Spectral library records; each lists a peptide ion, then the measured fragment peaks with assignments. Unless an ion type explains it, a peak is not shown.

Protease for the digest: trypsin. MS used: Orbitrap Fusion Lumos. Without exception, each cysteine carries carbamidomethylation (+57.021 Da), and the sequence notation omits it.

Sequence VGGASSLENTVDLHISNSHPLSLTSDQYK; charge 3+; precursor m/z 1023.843
110.071	172	imm. H
129.102	94	a2
136.075	55	imm. Y
147.112	57	y1
157.097	86	b2
186.087	55	internal-GGA
214.118	353	b3
216.097	83	internal-NT
223.155	54	internal-LH-CO
251.149	63	internal-LH
257.160	174	a4
273.119	75	internal-GGAS
285.156	87	b4
298.173	78	internal-PLS
310.176	132	y2
354.176	66	b5-H2O
366.178	65	internal-DLH
420.227	64	y3-H2O
421.207	126	y3-NH3
438.239	119	y3
441.207	50	b6-H2O
479.262	46	internal-DLHI
553.261	56	y4
554.287	65	b7-H2O
572.303	55	b7
640.290	126	y5
741.341	246	y6
854.429	120	y7
941.453	240	y8
970.498	55	y17 2+
1054.534	114	y9
1151.590	999	y10
1576.755	102	y14
1689.848	80	y15
1809.891	67	y16-NH3
1826.902	266	y16
2352.137	101	y21-NH3
2480.177	84	y22-H2O
2499.213	193	b25-H2O
Est. probability: 99%

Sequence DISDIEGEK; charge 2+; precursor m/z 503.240
129.102	26	y1-H2O
130.086	12	y1-NH3
147.113	40	y1
201.123	999	a2
203.066	10	internal-SD
229.118	82	b2
243.134	19	internal-IE
258.144	17	y2-H2O
276.154	21	y2
316.150	36	b3
333.176	175	y3
444.208	36	y4-H2O
445.196	17	y4-NH3
462.219	99	y4
575.303	130	y5
690.330	81	y6
759.349	30	y7-H2O
777.361	761	y7
Est. probability: 99%

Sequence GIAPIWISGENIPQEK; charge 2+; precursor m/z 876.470
129.102	35	y1-H2O
130.086	15	y1-NH3
141.102	33	internal-AP-CO
143.118	122	a2
147.113	26	y1
159.091	97	imm. W
169.097	41	internal-AP
171.112	98	b2
183.149	257	internal-PI-CO
198.124	19	internal-PQ-CO
211.144	145	internal-PI
224.140	29	b3-H2O
226.118	93	internal-PQ
242.150	46	b3
258.146	38	y2-H2O
272.175	77	internal-IW-CO
276.155	73	y2
282.182	39	internal-IAP
300.170	51	internal-IW
301.115	17	internal-GEN
311.207	19	a4
339.202	65	b4
355.161	92	internal-PQE
386.203	21	y3-H2O
387.188	37	y3-NH3
388.147	34	internal-SGEN
397.223	208	internal-PIW
404.215	24	y3
468.257	47	internal-APIW
483.256	56	y4-H2O
501.267	999	y4
510.309	67	internal-PIWI
610.372	23	a6
638.372	42	b6
728.388	40	y6
914.455	120	y8
983.487	20	y9-H2O
984.465	18	y9-NH3
1001.488	361	y9
1114.574	193	y10
1300.649	196	y11
Est. probability: 99%

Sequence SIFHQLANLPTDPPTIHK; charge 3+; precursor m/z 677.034
110.071	78	imm. H
120.080	15	imm. F
129.101	17	y1-H2O
130.085	12	y1-NH3
147.113	28	y1
171.113	41	internal-PT-CO
173.128	63	a2
186.086	14	internal-AN
199.107	28	internal-PT
201.123	29	b2
266.124	19	internal-HQ
266.159	38	y2-H2O
284.170	59	y2
285.133	21	internal-FH
296.123	49	internal-PTD-H2O
314.134	88	internal-PTD
409.245	37	internal-PPTI
413.189	25	internal-FHQ
449.246	22	internal-PTIH
456.237	15	b8 2+
457.257	20	a4
485.249	58	b4
494.265	13	y9-H2O 2+
498.298	13	y4
526.276	14	internal-IFHQ
546.301	60	internal-PPTIH
595.359	76	y5
613.308	144	b5
674.397	97	y6-H2O
692.408	999	y6
698.397	46	a6
726.393	130	b6
779.415	15	b7-H2O
797.427	180	b7
807.434	43	y7
894.444	56	b8-NH3
908.476	54	y8
911.471	373	b8
987.528	39	y9-H2O
996.559	24	a9
1005.533	345	y9
1024.555	198	b9
1337.688	13	b12
Est. probability: 99%

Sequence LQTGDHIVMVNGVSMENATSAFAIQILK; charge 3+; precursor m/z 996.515
104.053	129	imm. M
129.101	221	y1-H2O
147.112	248	y1
242.149	484	b2
260.198	286	y2
271.139	186	internal-VNG
348.119	155	internal-SME
355.233	162	internal-IQI
501.341	249	y4
614.424	184	y5
624.321	205	b12-H2O 2+
652.309	395	b6
685.460	350	y6
765.390	491	b7
832.527	413	y7
864.454	941	b8
903.559	307	y8
990.597	645	y9
1091.657	999	y10
1094.564	563	b10
1162.680	190	y11
1208.610	193	b11
1265.628	353	b12
1276.724	338	y12
Est. probability: 99%